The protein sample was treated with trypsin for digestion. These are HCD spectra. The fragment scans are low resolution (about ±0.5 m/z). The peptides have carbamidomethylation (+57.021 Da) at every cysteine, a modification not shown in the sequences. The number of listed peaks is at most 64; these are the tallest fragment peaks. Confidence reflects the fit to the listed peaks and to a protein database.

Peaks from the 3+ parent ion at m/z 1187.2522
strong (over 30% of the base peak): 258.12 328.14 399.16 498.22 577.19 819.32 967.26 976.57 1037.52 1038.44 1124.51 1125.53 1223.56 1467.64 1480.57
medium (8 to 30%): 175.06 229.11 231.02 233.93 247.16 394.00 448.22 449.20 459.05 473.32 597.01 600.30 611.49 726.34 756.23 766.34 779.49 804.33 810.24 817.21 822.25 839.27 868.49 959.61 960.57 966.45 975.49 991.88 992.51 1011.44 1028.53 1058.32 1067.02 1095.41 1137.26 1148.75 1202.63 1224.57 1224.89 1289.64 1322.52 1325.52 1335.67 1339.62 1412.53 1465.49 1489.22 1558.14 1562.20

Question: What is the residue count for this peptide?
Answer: 32 residues in total.

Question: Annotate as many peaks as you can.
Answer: [(175.06, "y(1)"), (328.14, "b(3)"), (399.16, "b(4)"), (448.22, "y(3)"), (498.22, "b(5)"), (577.19, "y(4)"), (819.32, "y(6)"), (868.49, "b(8)"), (966.45, "y(7)"), (1037.52, "y(8)"), (1124.51, "y(9)"), (1125.53, "y(9) M+1"), (1223.56, "y(10)"), (1224.57, "y(10) M+1"), (1339.62, "b(13)"), (1467.64, "b(14)")]

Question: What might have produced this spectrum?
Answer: DVLAVIEKPTGSEQPAGCLENQVSAFLEEICR
Estimated probability: 98%
Other candidates: none

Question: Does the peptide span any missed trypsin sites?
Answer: The peptide contains none.

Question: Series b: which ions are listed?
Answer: b3, b4, b5, b8, b13 and b14.

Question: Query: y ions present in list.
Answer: y1, y3, y4, y6, y7, y8, y9 and y10.